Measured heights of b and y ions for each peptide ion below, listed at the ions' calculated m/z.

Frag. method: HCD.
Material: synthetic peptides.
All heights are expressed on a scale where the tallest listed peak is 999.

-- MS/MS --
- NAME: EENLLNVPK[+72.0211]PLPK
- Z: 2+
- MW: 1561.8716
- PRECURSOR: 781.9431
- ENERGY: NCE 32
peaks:
454.302 ... 999 (y4)
751.471 ... 944 (y6)
964.583 ... 543 (y8)
244.166 ... 523 (y2)
373.135 ... 391 (b3)
1077.667 ... 374 (y9)
486.219 ... 326 (b4)
259.092 ... 290 (b2)
850.540 ... 234 (y7)
147.113 ... 217 (y1)
599.304 ... 119 (b5)
654.419 ... 93 (y5)
812.415 ... 56 (b7)
555.295 ... 44 (b9^2)
1190.751 ... 43 (y10)
660.364 ... 39 (b11^2)
713.346 ... 27 (b6)
482.795 ... 22 (y8^2)
717.422 ... 15 (y12^2)
603.822 ... 9 (b10^2)

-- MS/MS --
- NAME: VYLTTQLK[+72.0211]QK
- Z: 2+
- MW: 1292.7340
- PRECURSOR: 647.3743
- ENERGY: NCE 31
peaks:
263.139 ... 999 (b2)
918.525 ... 516 (y7)
1031.609 ... 463 (y8)
817.478 ... 298 (y6)
475.287 ... 257 (y3)
147.113 ... 201 (y1)
376.223 ... 147 (b3)
588.372 ... 138 (y4)
716.430 ... 126 (y5)
275.171 ... 101 (y2)
1194.673 ... 67 (y9)
706.377 ... 49 (b6)
459.766 ... 45 (y7^2)
578.318 ... 20 (b5)
358.719 ... 11 (y5^2)
597.840 ... 6 (y9^2)
574.322 ... 5 (b9^2)
1147.636 ... 4 (b9)

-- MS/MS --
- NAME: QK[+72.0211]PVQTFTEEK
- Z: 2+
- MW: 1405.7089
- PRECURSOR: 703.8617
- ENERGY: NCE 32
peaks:
1078.542 ... 999 (y9)
329.182 ... 391 (b2)
276.155 ... 181 (y2)
882.420 ... 176 (y7)
539.774 ... 168 (y9^2)
147.113 ... 163 (y1)
754.362 ... 154 (y6)
653.314 ... 108 (y5)
506.246 ... 90 (y4)
981.489 ... 60 (y8)
405.198 ... 58 (y3)
639.832 ... 41 (y10^2)
653.362 ... 14 (b5)
1278.658 ... 10 (y10)
754.409 ... 7 (b6)
491.248 ... 6 (y8^2)
1002.525 ... 4 (b8)
525.303 ... 4 (b4)

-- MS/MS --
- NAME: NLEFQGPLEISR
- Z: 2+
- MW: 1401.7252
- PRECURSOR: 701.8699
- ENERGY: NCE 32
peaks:
175.119 ... 999 (y1)
228.134 ... 654 (b2)
771.436 ... 632 (y7)
357.177 ... 420 (b3)
1046.563 ... 395 (y9)
714.414 ... 343 (y6)
899.495 ... 287 (y8)
1175.605 ... 250 (y10)
262.151 ... 203 (y2)
588.306 ... 177 (y10^2)
786.378 ... 157 (b7)
450.251 ... 148 (y8^2)
523.785 ... 67 (y9^2)
375.235 ... 66 (y3)
632.304 ... 19 (b5)
1028.505 ... 13 (b9)
386.222 ... 11 (y7^2)

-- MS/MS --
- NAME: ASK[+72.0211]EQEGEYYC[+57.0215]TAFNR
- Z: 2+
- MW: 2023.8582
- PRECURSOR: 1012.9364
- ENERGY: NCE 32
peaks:
931.400 ... 999 (b8)
436.230 ... 442 (y3)
175.119 ... 404 (y1)
359.193 ... 341 (b3)
608.315 ... 311 (y5)
488.235 ... 300 (b4)
1094.464 ... 279 (b9)
289.162 ... 204 (y2)
507.267 ... 165 (y4)
1280.536 ... 110 (y10)
547.735 ... 108 (b9^2)
745.336 ... 83 (b6)
1257.527 ... 46 (b10)
616.294 ... 32 (b5)
933.902 ... 11 (y14^2)